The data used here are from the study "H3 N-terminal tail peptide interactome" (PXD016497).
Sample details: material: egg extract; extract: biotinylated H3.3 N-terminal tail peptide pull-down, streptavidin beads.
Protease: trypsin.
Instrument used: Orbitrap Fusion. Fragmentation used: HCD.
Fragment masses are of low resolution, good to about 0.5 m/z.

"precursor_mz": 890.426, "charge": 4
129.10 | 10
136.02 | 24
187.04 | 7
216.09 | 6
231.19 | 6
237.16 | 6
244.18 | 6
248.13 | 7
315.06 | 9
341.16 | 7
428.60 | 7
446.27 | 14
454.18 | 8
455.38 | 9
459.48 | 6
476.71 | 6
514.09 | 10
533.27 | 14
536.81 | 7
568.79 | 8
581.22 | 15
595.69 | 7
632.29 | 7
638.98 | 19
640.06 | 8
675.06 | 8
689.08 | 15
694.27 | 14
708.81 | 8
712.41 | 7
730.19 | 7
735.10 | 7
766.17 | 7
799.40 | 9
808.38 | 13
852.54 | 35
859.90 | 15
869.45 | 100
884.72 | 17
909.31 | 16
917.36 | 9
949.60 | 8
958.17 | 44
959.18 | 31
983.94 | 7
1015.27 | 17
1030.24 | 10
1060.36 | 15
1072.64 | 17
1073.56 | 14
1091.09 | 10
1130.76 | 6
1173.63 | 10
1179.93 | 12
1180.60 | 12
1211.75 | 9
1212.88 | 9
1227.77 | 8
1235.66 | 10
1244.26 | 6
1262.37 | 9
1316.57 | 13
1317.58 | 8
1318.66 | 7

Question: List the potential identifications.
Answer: HEWQINTYEDVNDPCNLADKLGGNTVVSLEGK, probability 0.99

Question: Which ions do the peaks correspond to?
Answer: y(19)^2 958.17, Imm-Y 136.02, y(19)^3 638.98, y(21)^2 1072.64, b(7) or y(18)^2 909.31, b(4) 581.22, y(5) 533.27, y(4) 446.27, b(5) 694.27, b(6) 808.38, b(10) 1316.57, y(23)^2 1179.93, y(1)-H2O 129.10, y(12) 1173.63, b(7)^2 455.38, y(3)-H2O 315.06, b(11)^2 or y(14)^2 708.81, b(10) 13C 1317.58, b(8)^2 536.81, y(2)-NH3 187.04, y(6) 632.29, y(24)^2 1244.26

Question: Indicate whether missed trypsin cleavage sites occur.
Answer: Total missed: 1 (after K20).

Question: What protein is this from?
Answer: Cofilin-1-A (cfl1-a, P45695), residues 133 to 164; number of other genes with the same peptide: 2.

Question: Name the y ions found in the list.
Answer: y4, y5, y6, y12, y19, y21, y23 and y24.

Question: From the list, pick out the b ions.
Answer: b4, b5, b6, b7, b8 and b10.